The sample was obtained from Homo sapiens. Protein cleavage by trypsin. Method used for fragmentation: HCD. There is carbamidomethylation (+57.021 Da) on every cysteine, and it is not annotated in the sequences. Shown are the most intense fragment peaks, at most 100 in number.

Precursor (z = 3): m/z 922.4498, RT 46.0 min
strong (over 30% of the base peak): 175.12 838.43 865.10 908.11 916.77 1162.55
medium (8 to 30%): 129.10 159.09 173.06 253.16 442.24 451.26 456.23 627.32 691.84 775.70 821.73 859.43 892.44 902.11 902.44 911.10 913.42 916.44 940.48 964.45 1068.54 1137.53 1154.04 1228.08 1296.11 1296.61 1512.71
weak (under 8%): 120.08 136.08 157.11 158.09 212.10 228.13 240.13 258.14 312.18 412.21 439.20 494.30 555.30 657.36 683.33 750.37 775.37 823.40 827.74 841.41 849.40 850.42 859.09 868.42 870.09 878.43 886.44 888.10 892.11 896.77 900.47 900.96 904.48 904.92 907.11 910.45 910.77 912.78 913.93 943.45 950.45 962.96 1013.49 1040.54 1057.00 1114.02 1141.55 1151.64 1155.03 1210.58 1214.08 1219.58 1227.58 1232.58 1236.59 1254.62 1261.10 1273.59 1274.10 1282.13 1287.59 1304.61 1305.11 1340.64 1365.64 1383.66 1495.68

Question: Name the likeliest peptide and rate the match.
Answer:
1) (carb)-EIRPNSTVQWEEVCRPWVSGHR: 99%

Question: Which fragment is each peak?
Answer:
y21(3+): 865.10
prec-NH3(3+): 916.77
y19(2+): 1162.55
y1: 175.12
y7: 838.43
b21(2+) isotope: 1296.61
b3: 442.24
y10(2+): 627.32
b9: 1068.54
prec-H2O(3+): 916.44
y11(2+): 691.84
b21(2+): 1296.11
b15(2+): 964.45
y9-NH3: 1137.53
b20(2+) isotope: 1228.08
b1: 173.06
y19-NH3(2+): 1154.04
b12: 1512.71
y19(3+) isotope: 775.70
Imm-W: 159.09
b8: 940.48
y4: 456.23
y14(2+): 913.42
y17(2+): 1057.00
b21-NH3(2+): 1287.59
b20(2+): 1227.58
b7: 841.41
b11: 1383.66
y18(2+): 1114.02
a2: 258.14
y13(2+): 849.40
y16(2+): 1013.49
b7-H2O(2+): 412.21
y5: 555.30
y1-NH3: 158.09
y15(2+): 962.96
b11-H2O(2+): 683.33
PN internal: 212.10
y1-H2O: 157.11
b7-H2O: 823.40
y19(3+): 775.37
y4-NH3: 439.20
b12-NH3: 1495.68
b10: 1254.62
y2: 312.18
y14-NH3(2+): 904.92
a9: 1040.54
VQ internal: 228.13